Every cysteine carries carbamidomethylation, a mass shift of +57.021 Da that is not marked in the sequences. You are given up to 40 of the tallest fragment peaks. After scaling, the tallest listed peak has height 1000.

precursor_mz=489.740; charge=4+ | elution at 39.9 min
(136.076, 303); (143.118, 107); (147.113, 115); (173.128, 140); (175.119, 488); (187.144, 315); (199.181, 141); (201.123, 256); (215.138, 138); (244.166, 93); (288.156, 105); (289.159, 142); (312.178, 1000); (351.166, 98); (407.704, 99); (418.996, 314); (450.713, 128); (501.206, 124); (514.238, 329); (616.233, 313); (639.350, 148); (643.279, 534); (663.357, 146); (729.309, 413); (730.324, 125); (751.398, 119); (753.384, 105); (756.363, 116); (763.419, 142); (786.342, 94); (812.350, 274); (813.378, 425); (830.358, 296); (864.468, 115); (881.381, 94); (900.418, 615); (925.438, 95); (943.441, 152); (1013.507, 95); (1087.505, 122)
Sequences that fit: {"IGGDRN[Deamidated]DITLSGLESDHR": 0.90}
Modifications: deamidation on N6 | Theoretical neutral mass: 1954.9344 Da | Source protein: Tenascin-X (TNXB, P22105) | Organism: Homo sapiens
Fragment ions:
(136.076, 303) "?"; (143.118, 107) "a(2)"; (147.113, 115) "?"; (173.128, 140) "int(LS-CO)"; (175.119, 488) "y(1)"; (187.144, 315) "int(IT-CO)"; (199.181, 141) "?"; (201.123, 256) "int(LS)"; (215.138, 138) "int(IT)"; (244.166, 93) "?"; (288.156, 105) "?"; (289.159, 142) "?"; (312.178, 1000) "y(2)"; (351.166, 98) "?"; (407.704, 99) "?"; (418.996, 314) "?"; (450.713, 128) "y(8)^2+"; (501.206, 124) "?"; (514.238, 329) "y(4)"; (616.233, 313) "?"; (639.350, 148) "?"; (643.279, 534) "y(5)"; (663.357, 146) "?"; (729.309, 413) "b(7)"; (730.324, 125) "?"; (751.398, 119) "?"; (753.384, 105) "?"; (756.363, 116) "y(6)"; (763.419, 142) "?"; (786.342, 94) "?"; (812.350, 274) "?"; (813.378, 425) "y(7)"; (830.358, 296) "?"; (864.468, 115) "?"; (881.381, 94) "?"; (900.418, 615) "y(8)"; (925.438, 95) "b(9)-H2O"; (943.441, 152) "b(9)"; (1013.507, 95) "y(9)"; (1087.505, 122) "?"

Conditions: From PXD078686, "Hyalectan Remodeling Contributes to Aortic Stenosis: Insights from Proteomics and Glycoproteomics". Organism of origin: Homo sapiens. Experimental condition: material: aortic valve leaflet; extract: 4 M guanidine hydrochloride extract (core matrisome), deglycosylated. The protease here was trypsin. Precursors were fragmented using HCD; instrument: Q Exactive HF.